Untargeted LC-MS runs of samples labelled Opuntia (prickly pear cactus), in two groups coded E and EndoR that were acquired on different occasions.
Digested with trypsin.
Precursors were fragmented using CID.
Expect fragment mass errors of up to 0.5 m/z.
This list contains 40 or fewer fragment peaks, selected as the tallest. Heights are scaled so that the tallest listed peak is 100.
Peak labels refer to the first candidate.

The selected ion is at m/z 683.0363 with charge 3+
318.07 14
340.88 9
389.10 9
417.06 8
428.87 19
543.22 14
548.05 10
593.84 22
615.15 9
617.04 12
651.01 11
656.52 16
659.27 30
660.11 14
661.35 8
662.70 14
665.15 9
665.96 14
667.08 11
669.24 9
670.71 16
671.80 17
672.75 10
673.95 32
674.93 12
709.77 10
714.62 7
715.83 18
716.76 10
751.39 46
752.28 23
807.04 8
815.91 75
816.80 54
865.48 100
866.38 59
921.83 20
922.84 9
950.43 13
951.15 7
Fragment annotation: y10(2+) at 543.22 | y11(2+) at 593.84 | y12(2+) at 659.27 | y13(2+) at 715.83 | y14(2+) at 751.39 | y15(2+) at 815.91 | y16(2+) at 865.48 | y17(3+) at 615.15 | y18(2+) at 950.43 | b3 at 318.07 | b4 at 417.06 | y15-H2O(2+) at 807.04
Best match: FGIVEALMTTVHSITATQK [99%]
Elemental formula: C91H151N23O28S
Theoretical neutral mass: 2046.0820 Da
Bonds covered: 9 of 18
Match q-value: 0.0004
Order not shown by the fragments: T10-K19